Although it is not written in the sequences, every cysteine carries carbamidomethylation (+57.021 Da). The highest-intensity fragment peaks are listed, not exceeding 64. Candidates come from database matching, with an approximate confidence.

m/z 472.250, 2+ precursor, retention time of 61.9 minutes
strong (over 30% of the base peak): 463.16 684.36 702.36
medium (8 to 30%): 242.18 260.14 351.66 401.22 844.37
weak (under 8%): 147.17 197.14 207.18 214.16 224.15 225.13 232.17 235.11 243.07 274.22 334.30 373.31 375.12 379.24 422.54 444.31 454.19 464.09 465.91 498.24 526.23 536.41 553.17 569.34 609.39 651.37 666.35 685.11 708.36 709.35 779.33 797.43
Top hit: QLPGFPER (prob. 90%)
Formula: C43H66N12O12
Calculated mass: 942.4923 Da
Bond coverage: 2 of 7
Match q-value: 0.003
Species: Prymnesium parvum
Observed mass: 942.485 Da
Order not fixed by the main ion series: Q1-L2, P3-F5, P6-R8
Peak identities:
a2: 214.16
b2-H2O: 224.15
b2: 242.18
y6^2: 351.66
y3: 401.22
p-H2O^2: 463.16
b5-NH3: 526.23
y6-H2O: 684.36
y6: 702.36

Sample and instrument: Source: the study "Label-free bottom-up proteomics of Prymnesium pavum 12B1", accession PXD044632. The sample material stems from Prymnesium parvum. Experimental condition: strain: 12B1; material: lyophilized cell pellet; extract: tryptic peptides (urea/SDS lysate). The digesting enzyme was trypsin. Data were collected with CID fragmentation on Orbitrap Fusion. MS2 resolution: low (0.5 m/z tolerance).